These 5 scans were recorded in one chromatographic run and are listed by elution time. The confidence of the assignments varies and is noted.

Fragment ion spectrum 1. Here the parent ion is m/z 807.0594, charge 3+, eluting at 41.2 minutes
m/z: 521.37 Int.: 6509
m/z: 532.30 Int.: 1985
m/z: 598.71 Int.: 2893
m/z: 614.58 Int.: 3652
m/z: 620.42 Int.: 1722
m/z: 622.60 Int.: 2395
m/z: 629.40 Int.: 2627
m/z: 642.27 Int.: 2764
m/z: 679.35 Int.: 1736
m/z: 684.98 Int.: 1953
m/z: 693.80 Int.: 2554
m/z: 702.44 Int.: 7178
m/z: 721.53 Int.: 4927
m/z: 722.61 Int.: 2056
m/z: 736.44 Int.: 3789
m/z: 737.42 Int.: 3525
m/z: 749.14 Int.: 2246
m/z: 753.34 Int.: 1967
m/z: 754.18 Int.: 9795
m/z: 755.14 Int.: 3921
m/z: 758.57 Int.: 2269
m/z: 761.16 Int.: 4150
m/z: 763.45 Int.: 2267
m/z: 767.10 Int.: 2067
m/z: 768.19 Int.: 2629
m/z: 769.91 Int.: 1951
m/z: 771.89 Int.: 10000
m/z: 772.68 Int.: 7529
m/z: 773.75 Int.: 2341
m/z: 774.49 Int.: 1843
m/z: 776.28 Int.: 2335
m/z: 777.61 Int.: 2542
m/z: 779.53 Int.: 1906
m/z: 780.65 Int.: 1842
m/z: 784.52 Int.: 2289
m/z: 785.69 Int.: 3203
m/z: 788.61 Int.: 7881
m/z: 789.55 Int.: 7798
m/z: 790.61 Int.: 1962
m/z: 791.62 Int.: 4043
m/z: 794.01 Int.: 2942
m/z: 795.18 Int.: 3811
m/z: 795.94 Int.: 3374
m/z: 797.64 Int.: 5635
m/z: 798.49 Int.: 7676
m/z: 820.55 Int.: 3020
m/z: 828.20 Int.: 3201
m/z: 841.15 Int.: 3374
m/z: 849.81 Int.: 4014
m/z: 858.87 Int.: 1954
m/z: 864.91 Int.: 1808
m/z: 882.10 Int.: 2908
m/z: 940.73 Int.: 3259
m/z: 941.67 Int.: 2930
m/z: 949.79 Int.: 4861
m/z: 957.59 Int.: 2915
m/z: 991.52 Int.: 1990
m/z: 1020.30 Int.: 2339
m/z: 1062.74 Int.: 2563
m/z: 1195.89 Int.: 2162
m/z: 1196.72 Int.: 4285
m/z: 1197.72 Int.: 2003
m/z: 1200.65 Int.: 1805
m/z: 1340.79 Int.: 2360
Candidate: RNWISENQEAQ(deam)NQVTVSASEK
Est. probability: 0.30
Alternatives: RNWISEN(deam)QEAQNQVTVSASEK, probability 0.15; RN(deam)WISENQEAQNQVTVSASEK, probability 0.10; RNWISENQEAQNQVTVSASEK as its M+1 isotope, probability 0.10; other, probability 0.35
Labelled peaks for the first candidate: y5 at 521.37, y6 at 620.42, a5 at 629.40, b11++ at 679.35, y7 at 721.53, y7 iso1 at 722.61, b12++ at 736.44, y8 at 820.55, b14++ at 849.81, y16++ at 882.10, b16++ at 949.79, y10 at 1062.74

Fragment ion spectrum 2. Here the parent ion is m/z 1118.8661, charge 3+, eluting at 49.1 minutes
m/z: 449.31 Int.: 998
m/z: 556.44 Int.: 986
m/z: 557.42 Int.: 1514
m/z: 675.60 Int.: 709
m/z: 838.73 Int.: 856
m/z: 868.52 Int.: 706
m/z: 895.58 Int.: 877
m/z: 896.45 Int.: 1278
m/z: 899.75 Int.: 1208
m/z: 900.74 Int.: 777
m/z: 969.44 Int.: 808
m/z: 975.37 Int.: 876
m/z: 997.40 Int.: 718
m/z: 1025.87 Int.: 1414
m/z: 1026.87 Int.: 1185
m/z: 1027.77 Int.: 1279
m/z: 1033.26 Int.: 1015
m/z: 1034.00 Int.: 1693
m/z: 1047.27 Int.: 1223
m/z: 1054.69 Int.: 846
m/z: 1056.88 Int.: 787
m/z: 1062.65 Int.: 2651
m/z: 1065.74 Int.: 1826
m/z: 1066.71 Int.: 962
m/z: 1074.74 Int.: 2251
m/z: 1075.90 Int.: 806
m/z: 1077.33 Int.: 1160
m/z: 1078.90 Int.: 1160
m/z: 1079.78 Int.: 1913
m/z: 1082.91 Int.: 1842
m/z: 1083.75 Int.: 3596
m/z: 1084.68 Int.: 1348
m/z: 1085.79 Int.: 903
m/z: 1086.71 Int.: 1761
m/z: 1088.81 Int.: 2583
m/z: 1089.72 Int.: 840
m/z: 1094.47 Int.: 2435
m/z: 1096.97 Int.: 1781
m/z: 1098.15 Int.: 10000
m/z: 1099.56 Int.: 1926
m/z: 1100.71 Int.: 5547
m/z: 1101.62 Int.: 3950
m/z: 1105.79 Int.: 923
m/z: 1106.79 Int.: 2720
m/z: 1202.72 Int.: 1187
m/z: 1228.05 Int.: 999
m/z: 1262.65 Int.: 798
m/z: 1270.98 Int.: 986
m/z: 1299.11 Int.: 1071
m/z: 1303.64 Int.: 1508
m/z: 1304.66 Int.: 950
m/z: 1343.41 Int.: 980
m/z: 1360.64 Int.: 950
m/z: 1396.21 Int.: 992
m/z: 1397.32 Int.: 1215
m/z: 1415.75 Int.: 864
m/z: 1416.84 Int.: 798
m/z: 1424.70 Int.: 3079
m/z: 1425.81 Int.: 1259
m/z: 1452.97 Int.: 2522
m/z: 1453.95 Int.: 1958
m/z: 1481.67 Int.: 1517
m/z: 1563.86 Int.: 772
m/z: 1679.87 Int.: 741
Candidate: APSHIYSGHSSHVTN(deam)VDFLC(cam)EDSHLISTGGK as its M+1 isotope
Est. probability: 0.90
Labelled peaks: y5 at 449.31, y7 at 675.60, b16++ at 838.73, b18++ or b26+++ at 969.44, y19++ at 1047.27, y29+++ at 1062.65, b20-H2O++ at 1096.97, y22++ at 1202.72, b22++ at 1228.05, y23++ at 1270.98, y12 at 1303.64, y12 iso1 at 1304.66, y25++ at 1343.41, b13 at 1360.64, y26-H2O++ at 1415.75, y26++ at 1424.70, y27++ at 1481.67, y14 at 1563.86

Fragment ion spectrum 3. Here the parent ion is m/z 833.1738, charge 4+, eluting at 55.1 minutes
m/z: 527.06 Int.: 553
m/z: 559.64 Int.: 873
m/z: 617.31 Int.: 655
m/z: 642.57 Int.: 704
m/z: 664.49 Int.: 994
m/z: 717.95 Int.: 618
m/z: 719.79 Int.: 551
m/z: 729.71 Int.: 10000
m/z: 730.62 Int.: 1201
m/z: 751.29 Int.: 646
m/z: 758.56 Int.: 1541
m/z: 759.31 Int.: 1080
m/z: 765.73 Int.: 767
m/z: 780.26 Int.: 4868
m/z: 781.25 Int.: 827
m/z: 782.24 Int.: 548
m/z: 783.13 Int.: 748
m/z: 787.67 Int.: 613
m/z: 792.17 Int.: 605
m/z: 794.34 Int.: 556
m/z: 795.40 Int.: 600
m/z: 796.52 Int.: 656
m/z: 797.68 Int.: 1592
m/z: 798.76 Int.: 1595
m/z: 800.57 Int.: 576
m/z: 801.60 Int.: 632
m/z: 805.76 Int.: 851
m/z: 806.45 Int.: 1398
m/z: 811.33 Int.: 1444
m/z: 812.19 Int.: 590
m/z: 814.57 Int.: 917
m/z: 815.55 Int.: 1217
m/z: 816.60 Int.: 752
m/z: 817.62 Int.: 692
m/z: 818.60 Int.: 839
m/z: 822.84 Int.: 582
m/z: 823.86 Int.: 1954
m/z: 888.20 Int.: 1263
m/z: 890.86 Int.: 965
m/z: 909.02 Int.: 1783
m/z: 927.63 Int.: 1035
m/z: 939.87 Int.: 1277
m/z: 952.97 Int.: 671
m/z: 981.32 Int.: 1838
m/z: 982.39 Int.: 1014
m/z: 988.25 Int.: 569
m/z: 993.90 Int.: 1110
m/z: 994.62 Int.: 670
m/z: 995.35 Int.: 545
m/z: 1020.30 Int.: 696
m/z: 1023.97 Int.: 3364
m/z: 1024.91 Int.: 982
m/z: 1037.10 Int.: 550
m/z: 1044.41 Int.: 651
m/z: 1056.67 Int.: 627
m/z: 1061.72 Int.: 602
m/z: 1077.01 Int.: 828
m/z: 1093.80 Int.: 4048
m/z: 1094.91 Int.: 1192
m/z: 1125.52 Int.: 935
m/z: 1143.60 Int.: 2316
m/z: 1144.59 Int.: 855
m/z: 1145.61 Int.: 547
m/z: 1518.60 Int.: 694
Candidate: VLHYGDLEESPQGEVPHDSLQDKLPVADIK as its M+1 isotope
Est. probability: 0.80
Alternatives: VLHYGDLEESPQGEVPHDSLQ(deam)DKLPVADIK, probability 0.10; other, probability 0.10
Labelled peaks for the first candidate: y15+++ at 559.64, y6 at 642.57, y20+++ at 729.71, y21+++ at 758.56, b7 at 798.76, b15-H2O++ at 818.60, y16++ at 888.20, b8 at 927.63, y26+++ at 939.87, y17++ at 952.97, y18++ at 981.32, b28+++ at 1023.97, b9 at 1056.67, y20++ at 1093.80, b10-H2O at 1125.52, b10 at 1143.60, b10 iso1 at 1144.59

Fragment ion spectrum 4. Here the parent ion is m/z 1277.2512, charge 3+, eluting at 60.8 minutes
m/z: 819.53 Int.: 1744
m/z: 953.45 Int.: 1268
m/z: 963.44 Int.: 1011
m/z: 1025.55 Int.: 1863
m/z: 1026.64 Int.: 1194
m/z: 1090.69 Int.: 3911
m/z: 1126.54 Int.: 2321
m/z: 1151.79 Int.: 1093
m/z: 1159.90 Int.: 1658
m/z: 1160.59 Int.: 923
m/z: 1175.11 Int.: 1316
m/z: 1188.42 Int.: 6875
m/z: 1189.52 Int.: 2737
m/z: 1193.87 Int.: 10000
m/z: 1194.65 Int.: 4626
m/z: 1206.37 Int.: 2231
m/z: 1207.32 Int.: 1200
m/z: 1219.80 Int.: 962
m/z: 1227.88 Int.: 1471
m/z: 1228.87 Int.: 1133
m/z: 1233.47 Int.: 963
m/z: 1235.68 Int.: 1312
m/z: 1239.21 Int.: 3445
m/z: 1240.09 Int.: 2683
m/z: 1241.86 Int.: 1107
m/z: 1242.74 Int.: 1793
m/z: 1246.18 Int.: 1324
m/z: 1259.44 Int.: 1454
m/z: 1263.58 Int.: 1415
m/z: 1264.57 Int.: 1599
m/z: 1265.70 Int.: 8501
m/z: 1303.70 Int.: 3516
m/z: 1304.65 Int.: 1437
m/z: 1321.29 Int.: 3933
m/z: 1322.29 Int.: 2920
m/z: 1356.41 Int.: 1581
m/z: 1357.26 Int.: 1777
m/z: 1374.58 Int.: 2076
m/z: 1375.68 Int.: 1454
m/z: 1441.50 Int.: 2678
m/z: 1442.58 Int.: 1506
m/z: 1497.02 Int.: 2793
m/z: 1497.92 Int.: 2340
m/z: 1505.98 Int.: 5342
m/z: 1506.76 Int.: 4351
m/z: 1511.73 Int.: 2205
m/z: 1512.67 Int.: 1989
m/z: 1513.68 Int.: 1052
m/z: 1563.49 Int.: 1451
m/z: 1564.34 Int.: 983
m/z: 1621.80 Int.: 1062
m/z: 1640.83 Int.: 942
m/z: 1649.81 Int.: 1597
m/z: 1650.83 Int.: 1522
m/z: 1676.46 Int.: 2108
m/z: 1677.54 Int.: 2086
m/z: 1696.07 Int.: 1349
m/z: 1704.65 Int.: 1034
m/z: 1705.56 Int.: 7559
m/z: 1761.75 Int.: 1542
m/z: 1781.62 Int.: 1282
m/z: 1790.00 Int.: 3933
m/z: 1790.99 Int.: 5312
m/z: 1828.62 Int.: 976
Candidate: LHGLGPEDEGIYHC(cam)APSAWVQHADYSWYQ(deam)AGSAR
Est. probability: 0.50
Alternatives: LHGLGPEDEGIYHC(cam)APSAWVQ(deam)HADYSWYQAGSAR, probability 0.20; LHGLGPEDEGIYHC(cam)APSAWVQHADYSWYQAGSAR as its M+1 isotope, probability 0.15; other, probability 0.15
Labelled peaks for the first candidate: b8 at 819.53, y16++ at 963.44, y20++ at 1126.54, b21++ at 1159.90, y31+++ at 1175.11, y32+++ at 1193.87, b23++ or b12-H2O at 1263.58, b24++ at 1321.29, y25++ at 1441.50, y26++ at 1505.98, y14 at 1640.83, b15 at 1649.81, b15 iso1 at 1650.83, y30++ at 1705.56, y31++ at 1761.75, y32++ at 1790.00, b33++ at 1828.62

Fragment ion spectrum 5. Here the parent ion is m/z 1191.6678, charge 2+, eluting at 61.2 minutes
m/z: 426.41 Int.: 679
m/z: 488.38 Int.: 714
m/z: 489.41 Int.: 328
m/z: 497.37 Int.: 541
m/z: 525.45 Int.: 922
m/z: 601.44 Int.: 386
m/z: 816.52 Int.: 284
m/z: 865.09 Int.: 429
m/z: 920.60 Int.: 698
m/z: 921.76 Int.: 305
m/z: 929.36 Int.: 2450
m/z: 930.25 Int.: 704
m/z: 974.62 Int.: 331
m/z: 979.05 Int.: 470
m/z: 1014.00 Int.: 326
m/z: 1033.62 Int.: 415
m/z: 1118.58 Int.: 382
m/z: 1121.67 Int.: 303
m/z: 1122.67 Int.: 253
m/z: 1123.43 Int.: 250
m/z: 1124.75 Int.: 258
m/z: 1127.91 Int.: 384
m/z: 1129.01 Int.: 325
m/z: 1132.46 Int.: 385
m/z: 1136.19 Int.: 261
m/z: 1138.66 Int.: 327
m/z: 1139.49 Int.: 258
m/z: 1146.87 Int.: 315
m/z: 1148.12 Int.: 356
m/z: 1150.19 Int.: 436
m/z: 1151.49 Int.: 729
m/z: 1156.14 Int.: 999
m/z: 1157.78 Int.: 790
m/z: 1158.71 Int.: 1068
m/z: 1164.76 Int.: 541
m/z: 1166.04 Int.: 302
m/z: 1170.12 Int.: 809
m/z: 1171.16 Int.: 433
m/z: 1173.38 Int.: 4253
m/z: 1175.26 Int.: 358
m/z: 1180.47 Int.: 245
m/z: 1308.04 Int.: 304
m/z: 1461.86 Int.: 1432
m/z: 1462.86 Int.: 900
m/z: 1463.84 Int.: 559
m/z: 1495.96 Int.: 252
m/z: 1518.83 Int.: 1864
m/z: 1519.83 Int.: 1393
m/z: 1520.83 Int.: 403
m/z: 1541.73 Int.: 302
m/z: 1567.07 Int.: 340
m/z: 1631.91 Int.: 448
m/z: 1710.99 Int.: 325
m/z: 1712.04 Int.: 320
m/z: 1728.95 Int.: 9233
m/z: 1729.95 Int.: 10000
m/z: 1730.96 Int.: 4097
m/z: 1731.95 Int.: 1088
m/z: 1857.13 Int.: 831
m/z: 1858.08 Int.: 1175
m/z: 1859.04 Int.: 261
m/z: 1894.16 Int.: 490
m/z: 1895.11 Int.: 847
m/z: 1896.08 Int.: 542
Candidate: GALLAVKPLGPTAAFSASQIPSER as its M+1 isotope
Est. probability: 0.99
Labelled peaks: b5 at 426.41, y4 at 488.38, a6 at 497.37, b6 at 525.45, y5 at 601.44, y7 at 816.52, y17++ at 865.09, b10 at 920.60, b10 iso1 at 921.76, y18++ at 929.36, y9 at 974.62, y10 at 1121.67, y10 iso1 at 1122.67, y14 at 1461.86, y14 iso1 at 1462.86, y15 at 1518.83, y15 iso1 at 1519.83, y16 at 1631.91, y17-H2O at 1710.99, y17 at 1728.95, y17 iso1 at 1729.95, y18 at 1857.13, y18 iso1 at 1858.08, b20 at 1894.16

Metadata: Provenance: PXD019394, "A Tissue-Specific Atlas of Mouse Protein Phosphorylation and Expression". Sample from Mus musculus. Sample details: run type: fraction series; material: brain; extract: whole proteome, in-gel tryptic digest; fraction: 6. The protease used was trypsin. Instrument: LTQ Orbitrap, CID. Fragment m/z values are accurate only to about 0.5.